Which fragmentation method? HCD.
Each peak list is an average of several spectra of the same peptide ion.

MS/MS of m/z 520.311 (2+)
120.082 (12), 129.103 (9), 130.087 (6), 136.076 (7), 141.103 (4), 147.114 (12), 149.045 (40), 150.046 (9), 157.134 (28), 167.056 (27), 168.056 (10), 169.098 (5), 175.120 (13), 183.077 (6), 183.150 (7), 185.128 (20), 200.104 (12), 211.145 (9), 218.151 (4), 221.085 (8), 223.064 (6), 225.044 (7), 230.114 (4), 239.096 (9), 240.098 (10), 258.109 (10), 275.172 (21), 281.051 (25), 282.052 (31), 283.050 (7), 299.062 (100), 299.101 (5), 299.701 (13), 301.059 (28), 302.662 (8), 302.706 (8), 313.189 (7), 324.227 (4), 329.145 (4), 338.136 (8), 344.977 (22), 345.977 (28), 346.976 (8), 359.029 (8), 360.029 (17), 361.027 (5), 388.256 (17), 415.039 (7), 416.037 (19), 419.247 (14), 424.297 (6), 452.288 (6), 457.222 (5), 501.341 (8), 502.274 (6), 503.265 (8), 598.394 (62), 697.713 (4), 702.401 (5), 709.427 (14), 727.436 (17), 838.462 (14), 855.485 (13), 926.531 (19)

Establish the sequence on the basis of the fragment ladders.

The uncharged mass of the precursor at m/z 520.311 (2+) is 1038.607 Da.

The y ladder begins at 19.018 (water plus a proton) and is read from the C-terminus:
y1 147.114: +128.096 = K
y2 218.151: +71.037 = A
y3 275.172: +57.021 = G
y4 388.256: +113.084 = L/I
y5 501.341: +113.085 = L/I
y6 598.394: +97.053 = P
y7 727.436: +129.042 = E
y9 926.531: +199.095 = perhaps A + Q (order unknown)
From: last y ion; to: whole peptide (MH+); difference: 113.08 = L/I

b series, read from the N-terminus, beginning at a proton (1.007):
b2 185.128: +184.121 = perhaps A + L/I (order unknown)
b3 313.189: +128.061 = Q

b 185.128 plus y 926.531 differs from the neutral mass plus two protons by 71.04 = A

The matched sequence, IAQEPLLGAK, has a theoretical mass of 1038.607 Da. Caveat: nothing in these steps tells L from I.

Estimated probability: 99%
Ions assigned: [(129.10, "y1-18"), (130.09, "y1-17"), (147.11, "y1"), (157.13, "a2"), (185.13, "b2"), (218.15, "y2"), (275.17, "y3"), (299.70, "y6^2+"), (313.19, "b3"), (324.23, "internal PLL"), (329.15, "internal AQE"), (388.26, "y4"), (419.25, "y8-18^2+"), (452.29, "internal PLLGA"), (501.34, "y5"), (598.39, "y6"), (709.43, "y7-18"), (727.44, "y7"), (838.46, "y8-17"), (926.53, "y9")]